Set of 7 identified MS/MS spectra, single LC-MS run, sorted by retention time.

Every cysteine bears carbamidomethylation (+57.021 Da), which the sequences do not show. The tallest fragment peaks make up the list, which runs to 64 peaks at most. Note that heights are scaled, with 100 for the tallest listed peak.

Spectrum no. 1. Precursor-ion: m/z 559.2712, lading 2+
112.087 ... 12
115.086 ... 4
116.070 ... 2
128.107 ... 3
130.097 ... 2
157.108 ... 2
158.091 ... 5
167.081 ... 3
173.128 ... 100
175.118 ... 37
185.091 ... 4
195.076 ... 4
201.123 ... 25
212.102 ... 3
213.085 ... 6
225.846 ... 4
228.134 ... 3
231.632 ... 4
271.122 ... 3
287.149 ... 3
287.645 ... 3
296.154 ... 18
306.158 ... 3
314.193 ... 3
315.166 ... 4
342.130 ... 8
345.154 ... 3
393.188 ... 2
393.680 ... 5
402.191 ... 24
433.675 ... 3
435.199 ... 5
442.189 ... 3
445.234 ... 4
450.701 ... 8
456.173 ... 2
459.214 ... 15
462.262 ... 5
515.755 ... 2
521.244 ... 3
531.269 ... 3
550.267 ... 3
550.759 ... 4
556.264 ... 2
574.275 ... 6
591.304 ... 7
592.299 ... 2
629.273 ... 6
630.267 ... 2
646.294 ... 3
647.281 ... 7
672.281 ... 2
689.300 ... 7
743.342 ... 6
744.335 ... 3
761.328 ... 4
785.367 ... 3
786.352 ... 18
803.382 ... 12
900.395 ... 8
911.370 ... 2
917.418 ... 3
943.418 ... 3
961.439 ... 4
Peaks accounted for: y1 at 175.118, y3 at 462.262, y4 at 591.304, y4++ at 296.154, y6 at 803.382, y6++ at 402.191, y7 at 917.418, y7++ at 459.214, y8++ at 515.755, b2 at 201.123, b3 at 315.166, b8 at 943.418, y1-H2O at 157.108, y1-NH3 at 158.091, y2-NH3 at 314.193, y3-NH3 at 445.234, y4-NH3 at 574.275, y4-H2O++ at 287.149, y4-NH3++ at 287.645, y5-NH3 at 689.300, y5-NH3++ at 345.154, y6-H2O at 785.367, y6-NH3 at 786.352, y6-H2O++ at 393.188, y6-NH3++ at 393.680, y7-NH3 at 900.395, y7-NH3++ at 450.701, a2 at 173.128, precursor-H2O++ at 550.267, precursor-NH3++ at 550.759, internal-PD-CO at 185.091, internal-NP at 212.102, internal-PD at 213.085, internal-LN at 228.134, internal-PDE at 342.130, internal-NPDE at 456.173, internal-PDEMR at 629.273, Imm-R-NH3 at 112.087
Leading candidate: SLNPDEMRR
P(correct): 0.99
Theoretical neutral mass: 1116.5346 Da; Intensity explained: 82%; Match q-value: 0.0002

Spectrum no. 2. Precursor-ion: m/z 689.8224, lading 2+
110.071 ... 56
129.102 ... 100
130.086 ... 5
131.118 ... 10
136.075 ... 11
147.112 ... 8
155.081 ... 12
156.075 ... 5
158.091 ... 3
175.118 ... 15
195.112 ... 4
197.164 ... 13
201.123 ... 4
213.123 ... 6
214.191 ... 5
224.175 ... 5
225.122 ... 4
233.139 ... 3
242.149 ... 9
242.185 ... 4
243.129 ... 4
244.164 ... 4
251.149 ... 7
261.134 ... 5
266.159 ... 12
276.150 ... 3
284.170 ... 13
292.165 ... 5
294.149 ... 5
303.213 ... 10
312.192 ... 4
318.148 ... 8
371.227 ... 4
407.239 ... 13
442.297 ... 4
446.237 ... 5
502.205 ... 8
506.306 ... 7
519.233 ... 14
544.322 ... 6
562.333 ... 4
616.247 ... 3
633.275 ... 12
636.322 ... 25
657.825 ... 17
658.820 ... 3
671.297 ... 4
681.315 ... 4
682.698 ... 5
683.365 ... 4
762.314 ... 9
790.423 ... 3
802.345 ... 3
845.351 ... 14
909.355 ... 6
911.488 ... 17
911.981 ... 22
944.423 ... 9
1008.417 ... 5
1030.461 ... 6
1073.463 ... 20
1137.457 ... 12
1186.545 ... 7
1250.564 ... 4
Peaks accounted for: y1 at 175.118, y4 at 519.233, y5 at 633.275, y6 at 762.314, y7 at 909.355, y8 at 1008.417, y9 at 1137.457, b2 at 242.185, b3 at 371.227, y1-NH3 at 158.091, y4-NH3 at 502.205, y5-NH3 at 616.247, y7-CH4SO at 845.351, y8-CH4SO at 944.423, y9-CH4SO at 1073.463, y10-CH4SO at 1186.545, b2-H2O at 224.175, a2 at 214.191, precursor-CH4SO++ at 657.825, precursor-NH3++ at 681.315
Leading candidate: KIEVM[+15.9949]ENPSCR
P(correct): 0.99
Theoretical neutral mass: 1377.6381 Da; Intensity explained: 28%; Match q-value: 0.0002

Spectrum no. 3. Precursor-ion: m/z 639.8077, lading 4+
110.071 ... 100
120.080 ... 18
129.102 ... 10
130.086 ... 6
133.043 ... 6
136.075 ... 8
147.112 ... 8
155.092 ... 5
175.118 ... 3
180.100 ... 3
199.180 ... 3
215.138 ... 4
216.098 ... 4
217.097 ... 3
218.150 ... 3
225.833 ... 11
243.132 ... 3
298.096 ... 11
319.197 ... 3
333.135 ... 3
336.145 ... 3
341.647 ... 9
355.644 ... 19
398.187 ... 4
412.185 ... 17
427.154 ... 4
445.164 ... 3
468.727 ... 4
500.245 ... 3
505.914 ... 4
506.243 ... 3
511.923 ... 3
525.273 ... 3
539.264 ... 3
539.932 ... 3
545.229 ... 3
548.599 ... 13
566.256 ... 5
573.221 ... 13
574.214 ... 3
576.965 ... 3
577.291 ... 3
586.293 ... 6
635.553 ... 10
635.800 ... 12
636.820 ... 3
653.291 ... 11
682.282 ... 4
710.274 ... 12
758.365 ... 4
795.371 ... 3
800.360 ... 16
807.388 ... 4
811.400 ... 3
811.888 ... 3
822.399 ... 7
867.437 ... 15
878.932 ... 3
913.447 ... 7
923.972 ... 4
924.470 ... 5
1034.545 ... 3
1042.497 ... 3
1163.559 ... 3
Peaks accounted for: y1 at 147.112, y2 at 218.150, y3 at 319.197, y5 at 566.256, y6 at 653.291, y7 at 800.360, y8 at 913.447, y15++ at 867.437, y16++ at 923.972, b2 at 298.096, b3 at 445.164, b4 at 573.221, b5 at 710.274, b5++ at 355.644, b6++ at 412.185, b7++ at 468.727, b8++ at 525.273, b12++ at 758.365, b12+++ at 505.914, b13++ at 822.399, b13+++ at 548.599, b14++ at 878.932, b14+++ at 586.293, y1-H2O at 129.102, y1-NH3 at 130.086, b3-H2O at 427.154, a4 at 545.229, a5 at 682.282, precursor-NH3++++ at 635.553, internal-SQ at 216.098, Imm-H at 110.071, Imm-F at 120.080, Imm-C(cam) at 133.043, precursor-NH3++++ isotope at 635.800, y16++ isotope at 924.470
Leading candidate: HCFQHILLNHSQQLFSSCTAK
P(correct): 0.99
Theoretical neutral mass: 2555.2162 Da; Intensity explained: 77%; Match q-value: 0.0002

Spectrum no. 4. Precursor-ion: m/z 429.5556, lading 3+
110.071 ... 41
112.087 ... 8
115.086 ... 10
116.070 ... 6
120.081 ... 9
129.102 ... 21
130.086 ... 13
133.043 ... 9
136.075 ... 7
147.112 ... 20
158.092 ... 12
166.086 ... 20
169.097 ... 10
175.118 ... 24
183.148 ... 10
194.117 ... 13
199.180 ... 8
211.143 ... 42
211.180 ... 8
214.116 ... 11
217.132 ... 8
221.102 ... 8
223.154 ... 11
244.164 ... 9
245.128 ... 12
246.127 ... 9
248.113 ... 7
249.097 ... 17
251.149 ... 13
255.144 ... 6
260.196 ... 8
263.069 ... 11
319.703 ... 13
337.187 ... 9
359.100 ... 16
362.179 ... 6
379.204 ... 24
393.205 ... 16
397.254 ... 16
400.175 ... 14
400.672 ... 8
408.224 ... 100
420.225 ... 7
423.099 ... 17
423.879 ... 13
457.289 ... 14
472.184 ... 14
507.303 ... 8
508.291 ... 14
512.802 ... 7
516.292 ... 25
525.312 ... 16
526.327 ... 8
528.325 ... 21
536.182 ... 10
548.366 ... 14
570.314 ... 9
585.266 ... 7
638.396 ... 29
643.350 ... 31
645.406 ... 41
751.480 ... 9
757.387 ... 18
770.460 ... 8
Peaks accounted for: y1 at 147.112, y2 at 260.196, y3 at 397.254, y4 at 525.312, y5 at 638.396, y5++ at 319.703, y6 at 751.480, y8++ at 512.802, y9++ at 570.314, b2 at 263.069, b3 at 423.099, b4 at 536.182, y1-H2O at 129.102, y1-NH3 at 130.086, y4-H2O at 507.303, y4-NH3 at 508.291, b3-CH4SO at 359.100, b4-CH4SO at 472.184, b5-CH4SO at 585.266, precursor-CH4SO+++ at 408.224, precursor-NH3+++ at 423.879, Imm-H at 110.071, Imm-C(cam) at 133.043
Leading candidate: M[+15.9949]DCLLLQHLK
P(correct): 0.99
Theoretical neutral mass: 1285.6523 Da; Intensity explained: 43%; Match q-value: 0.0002

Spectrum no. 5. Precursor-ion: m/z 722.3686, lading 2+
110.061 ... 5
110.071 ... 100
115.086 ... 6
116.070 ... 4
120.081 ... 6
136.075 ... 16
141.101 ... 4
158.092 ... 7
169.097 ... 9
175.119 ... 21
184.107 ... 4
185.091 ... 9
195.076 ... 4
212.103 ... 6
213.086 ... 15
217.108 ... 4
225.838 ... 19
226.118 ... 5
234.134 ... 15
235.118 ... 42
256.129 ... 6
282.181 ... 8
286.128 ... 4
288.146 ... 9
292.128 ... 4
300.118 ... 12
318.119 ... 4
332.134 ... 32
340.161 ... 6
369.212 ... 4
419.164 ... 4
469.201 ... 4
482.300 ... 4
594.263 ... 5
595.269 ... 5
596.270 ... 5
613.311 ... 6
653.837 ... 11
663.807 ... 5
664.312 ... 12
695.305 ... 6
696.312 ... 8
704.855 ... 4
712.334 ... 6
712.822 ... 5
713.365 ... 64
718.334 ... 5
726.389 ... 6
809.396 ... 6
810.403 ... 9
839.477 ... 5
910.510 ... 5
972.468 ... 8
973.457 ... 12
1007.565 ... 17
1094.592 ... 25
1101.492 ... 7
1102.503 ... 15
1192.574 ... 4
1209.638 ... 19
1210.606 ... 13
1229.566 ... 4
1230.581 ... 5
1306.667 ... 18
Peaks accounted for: y1 at 175.119, y4 at 613.311, y5 at 726.389, y6 at 839.477, y7 at 910.510, y8 at 1007.565, y9 at 1094.592, y10 at 1209.638, y11 at 1306.667, y11++ at 653.837, b2 at 235.118, y1-NH3 at 158.092, b2-H2O at 217.108, b3-H2O at 332.134, b4-H2O at 419.164, precursor-H2O++ at 713.365, internal-PA-CO at 141.101, internal-PA at 169.097, internal-SP at 185.091, internal-PD at 213.086, internal-SPA at 256.129, internal-PAL at 282.181, internal-YQ at 292.128, internal-PDS at 300.118, internal-SPAL at 369.212, Imm-H at 110.071, Imm-F at 120.081, Imm-Y at 136.075
Leading candidate: HPDSPALLYQFR
P(correct): 0.99
Theoretical neutral mass: 1442.7306 Da; Intensity explained: 66%; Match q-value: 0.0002

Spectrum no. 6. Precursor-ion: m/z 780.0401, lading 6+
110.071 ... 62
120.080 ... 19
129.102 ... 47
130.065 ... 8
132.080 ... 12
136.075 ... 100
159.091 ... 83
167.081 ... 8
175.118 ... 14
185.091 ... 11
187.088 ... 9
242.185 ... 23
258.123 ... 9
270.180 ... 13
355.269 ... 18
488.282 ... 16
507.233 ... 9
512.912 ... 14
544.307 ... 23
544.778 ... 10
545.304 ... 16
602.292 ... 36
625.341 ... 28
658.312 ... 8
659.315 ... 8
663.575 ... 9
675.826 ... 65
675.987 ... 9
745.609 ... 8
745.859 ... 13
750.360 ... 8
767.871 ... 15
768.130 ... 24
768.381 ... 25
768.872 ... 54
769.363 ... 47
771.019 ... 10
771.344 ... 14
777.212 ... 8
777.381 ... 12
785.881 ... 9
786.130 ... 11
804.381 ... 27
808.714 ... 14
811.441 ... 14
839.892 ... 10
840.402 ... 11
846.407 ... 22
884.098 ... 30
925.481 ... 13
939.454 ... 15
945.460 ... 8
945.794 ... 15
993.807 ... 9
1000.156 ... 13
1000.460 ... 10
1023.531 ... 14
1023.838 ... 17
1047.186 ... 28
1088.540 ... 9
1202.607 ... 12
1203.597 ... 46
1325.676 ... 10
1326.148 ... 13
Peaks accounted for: y1 at 175.118, y4 at 488.282, y5 at 625.341, y7 at 811.441, y8 at 925.481, y9 at 1088.540, y9++ at 544.778, y10 at 1203.597, y10++ at 602.292, y11++ at 675.826, y12++ at 768.872, y12+++ at 512.912, y13++ at 804.381, y17+++ at 675.987, b6 at 658.312, b15++ at 839.892, b20+++ at 771.019, b21+++ at 808.714, b22+++ at 846.407, b23+++ at 884.098, b25+++ at 945.460, b28+++ at 1047.186, precursor-NH3^6 at 777.212, internal-PS-H2O at 167.081, internal-PS at 185.091, internal-AW at 258.123, Imm-H at 110.071, Imm-F at 120.080, Imm-Y at 136.075, Imm-W at 159.091, precursor-NH3^6 isotope at 777.381, b25+++ isotope at 945.794
Leading candidate: GEQTKNPDLHEDNVTEQTHHIIIPSYAAWFDYNSVHAIER
P(correct): 0.90
Theoretical neutral mass: 4674.2164 Da; Intensity explained: 62%; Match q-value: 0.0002

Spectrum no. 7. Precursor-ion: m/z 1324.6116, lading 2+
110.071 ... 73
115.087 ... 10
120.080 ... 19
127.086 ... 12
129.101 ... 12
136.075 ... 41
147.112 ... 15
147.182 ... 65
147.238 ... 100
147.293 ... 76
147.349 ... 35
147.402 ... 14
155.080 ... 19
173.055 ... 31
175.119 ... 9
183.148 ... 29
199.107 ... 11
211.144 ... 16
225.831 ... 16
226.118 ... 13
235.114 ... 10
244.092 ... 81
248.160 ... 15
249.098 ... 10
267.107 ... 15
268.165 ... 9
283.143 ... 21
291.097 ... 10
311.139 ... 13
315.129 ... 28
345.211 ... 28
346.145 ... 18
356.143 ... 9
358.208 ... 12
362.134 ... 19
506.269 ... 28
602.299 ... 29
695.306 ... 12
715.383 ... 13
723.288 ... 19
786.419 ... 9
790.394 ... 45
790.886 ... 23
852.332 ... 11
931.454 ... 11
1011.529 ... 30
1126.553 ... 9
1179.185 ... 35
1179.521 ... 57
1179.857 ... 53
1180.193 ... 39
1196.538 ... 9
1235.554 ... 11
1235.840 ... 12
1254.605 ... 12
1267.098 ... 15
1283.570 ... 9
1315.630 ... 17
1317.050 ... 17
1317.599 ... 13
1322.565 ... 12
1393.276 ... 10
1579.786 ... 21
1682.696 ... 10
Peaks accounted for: y1 at 147.112, y2 at 248.160, y3 at 345.211, y10 at 1196.538, y22++ at 1267.098, b2 at 173.055, b3 at 244.092, b4 at 315.129, b12 at 1315.630, y1-H2O at 129.101, y10-NH3 at 1179.521, internal-GPI at 268.165, internal-PEE at 356.143, internal-PEETEH at 723.288, Imm-H at 110.071, Imm-F at 120.080, Imm-Y at 136.075
Leading candidate: DGAAYFYGPIFIHPEETEHEPTK
P(correct): 0.90
Theoretical neutral mass: 2647.2231 Da; Intensity explained: 32%; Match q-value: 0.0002

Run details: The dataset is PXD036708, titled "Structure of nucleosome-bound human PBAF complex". The sample was obtained from Homo sapiens. Structural study of the recombinant 13-subunit human PBAF chromatin remodeling complex bound to an in vitro acetylated nucleosome in the ADP-BeF3 state. Cross-linking mass spectrometry of the PBAF-nucleosome complex supported cryo-EM model building; the three runs are repeat injections of one cross-linked sample. PBAF (expressed in Expi293F cells) mixed 1:1 with acetylated nucleosome plus ADP-BeF3, cross-linked with DSS, acetone precipitated, reduced, alkylated, trypsin digested, C18 desalted; EASY-nLC, Q Exactive DDA, pLink2 analysis. enzyme=trypsin. Tandem mass spectra were obtained on Q Exactive by means of HCD fragmentation.